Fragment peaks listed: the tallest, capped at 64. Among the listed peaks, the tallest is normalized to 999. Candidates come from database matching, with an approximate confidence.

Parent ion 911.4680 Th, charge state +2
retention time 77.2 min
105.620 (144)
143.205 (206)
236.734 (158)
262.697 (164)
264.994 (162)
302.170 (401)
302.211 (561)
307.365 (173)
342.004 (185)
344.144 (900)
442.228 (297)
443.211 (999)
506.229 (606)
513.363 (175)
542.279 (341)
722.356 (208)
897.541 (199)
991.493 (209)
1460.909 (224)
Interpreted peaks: 506.229 [y(4)], 344.144 [b(3)], 443.211 [b(4)], 542.279 [b(5)], 442.228 [y(4)-CH4SO]
Match: DDLVVILAGYKEPM(ox)DK
How sure: 90%
Molecular formula: C81H132N18O27S | Calculated monoisotopic mass: 1820.9230 Da | Precursor error: -0.9 ppm | Share of listed intensity explained: 50% | Cleavages seen: 4 of 15 | Species: Phaeodactylum tricornutum | Precursor neutral mass: 1820.921 Da

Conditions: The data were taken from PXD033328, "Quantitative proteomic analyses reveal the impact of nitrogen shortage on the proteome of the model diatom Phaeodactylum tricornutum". This sample is of Phaeodactylum tricornutum origin. The sample: strain: Pt1 CCMP2561; material: cells; time: 7 days. Cleaved with trypsin. Peptides were fragmented with HCD and the spectra were recorded on Q Exactive HF.